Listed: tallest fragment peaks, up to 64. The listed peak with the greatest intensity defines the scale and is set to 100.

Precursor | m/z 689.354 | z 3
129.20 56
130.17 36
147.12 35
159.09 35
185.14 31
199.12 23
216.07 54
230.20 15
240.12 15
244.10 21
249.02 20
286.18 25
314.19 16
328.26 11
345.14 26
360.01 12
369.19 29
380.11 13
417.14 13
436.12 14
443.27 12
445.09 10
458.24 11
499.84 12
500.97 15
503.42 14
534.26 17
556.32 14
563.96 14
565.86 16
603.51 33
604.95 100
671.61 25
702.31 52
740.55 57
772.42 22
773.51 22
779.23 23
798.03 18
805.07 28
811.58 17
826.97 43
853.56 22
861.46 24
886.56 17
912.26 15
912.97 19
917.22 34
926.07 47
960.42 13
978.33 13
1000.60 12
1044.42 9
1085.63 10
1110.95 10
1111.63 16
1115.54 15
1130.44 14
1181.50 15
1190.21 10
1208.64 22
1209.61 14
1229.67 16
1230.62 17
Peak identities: y(1) +K = 147.12 | y(4) +LNE = 503.42 | y(6) +IR = 772.42 | y(7)++ +I = 443.27 | y(8) +D = 1000.60 | y(8)++ = 500.97 | y(9) +D = 1115.54 | y(10) +N = 1229.67 | y(12)++ +HL = 740.55 | y(13)++ +E = 805.07 | y(14)++ +L = 861.46 | y(15)++ +E = 926.07 | b(2) +SQ = 216.07 | b(3) +E = 345.14 | b(4) +L = 458.24 | b(10) = 1181.50 | b(16)++ = 960.42 | y(1)-H2O = 129.20 | b(2)-NH3 = 199.12
Suggested sequence: SQELEHLNDDIIRLNEK
Reliability: very high
Not ruled out: none
Modifications: none | Molecular formula: C87H144N26O32 | Theoretical neutral mass: 2065.0440 Da | Matched intensity: 34% | Backbone bonds with an ion: 11 of 16 | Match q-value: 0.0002 | Neutral mass: 2065.040 Da | Residues the ladder does not order: S1-Q2, H6-L7, I12-R13, L14-E16

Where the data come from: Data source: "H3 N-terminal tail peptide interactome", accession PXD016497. Sample from Xenopus laevis. Conditions of this sample: material: egg extract; extract: biotinylated H3.3 N-terminal tail peptide pull-down, streptavidin beads. The proteins had been digested by trypsin. Instrument: Orbitrap Fusion; fragmentation: HCD. Fragment masses are of low resolution, good to about 0.5 m/z.